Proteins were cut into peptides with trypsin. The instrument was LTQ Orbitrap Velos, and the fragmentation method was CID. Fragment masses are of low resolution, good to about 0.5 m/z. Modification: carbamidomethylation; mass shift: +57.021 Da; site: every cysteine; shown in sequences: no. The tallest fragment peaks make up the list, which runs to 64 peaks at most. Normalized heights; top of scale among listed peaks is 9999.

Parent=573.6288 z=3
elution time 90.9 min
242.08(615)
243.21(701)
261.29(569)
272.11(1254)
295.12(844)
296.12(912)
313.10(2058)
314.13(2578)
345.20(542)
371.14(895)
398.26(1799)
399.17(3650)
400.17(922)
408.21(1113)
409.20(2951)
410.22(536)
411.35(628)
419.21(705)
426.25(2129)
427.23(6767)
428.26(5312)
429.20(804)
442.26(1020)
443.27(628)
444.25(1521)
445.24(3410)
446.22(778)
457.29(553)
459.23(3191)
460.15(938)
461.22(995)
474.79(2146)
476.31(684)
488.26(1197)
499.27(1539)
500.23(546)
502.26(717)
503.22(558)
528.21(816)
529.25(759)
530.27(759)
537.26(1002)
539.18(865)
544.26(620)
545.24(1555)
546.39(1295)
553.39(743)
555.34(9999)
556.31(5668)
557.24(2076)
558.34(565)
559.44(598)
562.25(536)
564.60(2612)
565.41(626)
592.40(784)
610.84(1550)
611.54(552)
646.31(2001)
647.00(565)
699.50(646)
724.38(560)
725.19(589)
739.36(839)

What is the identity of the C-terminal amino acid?
Arginine, symbol R.

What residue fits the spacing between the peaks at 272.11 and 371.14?
The match is valine (V): gap 99.03, residue mass 99.07.

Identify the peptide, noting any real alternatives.
YEADIFPALEAAGVPR (firm)

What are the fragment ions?
445.24 b8-H2O++ | 564.60 y11++ | 646.31 b12++ | 610.84 b11++ | 499.27 y5 | 272.11 y2 | 442.26 y9++ | 461.22 b4-H2O | 371.14 y3 | 739.36 b6 | 592.40 b5 | 699.50 y7 | 500.23 y5 isotope

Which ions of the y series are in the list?
y2, y3, y5, y7, y9 and y11.

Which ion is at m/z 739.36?
m/z 739.36 is due to b6, that is, the first 6 residues (YEADIF), charge 1+.

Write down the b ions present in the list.
b5, b6, b11 and b12.

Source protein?
Lipoprotein (MXAN_6381, Q1CYL8), residues 245 to 260.